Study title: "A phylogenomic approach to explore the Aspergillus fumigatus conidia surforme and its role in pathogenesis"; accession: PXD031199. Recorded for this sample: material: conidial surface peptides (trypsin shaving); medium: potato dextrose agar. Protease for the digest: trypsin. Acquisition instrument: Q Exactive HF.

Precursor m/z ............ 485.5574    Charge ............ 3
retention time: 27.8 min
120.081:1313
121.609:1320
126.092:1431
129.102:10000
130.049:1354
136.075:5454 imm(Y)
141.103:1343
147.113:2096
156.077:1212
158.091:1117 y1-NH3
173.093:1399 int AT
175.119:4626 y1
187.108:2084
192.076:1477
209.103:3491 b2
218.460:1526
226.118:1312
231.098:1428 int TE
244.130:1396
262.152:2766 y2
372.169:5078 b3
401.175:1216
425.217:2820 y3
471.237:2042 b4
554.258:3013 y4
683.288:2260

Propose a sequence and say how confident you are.
AHYVATEEEYSR - 0.99

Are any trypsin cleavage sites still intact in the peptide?
None were missed.

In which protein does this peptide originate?
Neutral ceramidase (ALT_8470, A0AAN5YWB9, Aspergillus lentulus), residues 550 to 561; number of other genes with the same peptide: 2.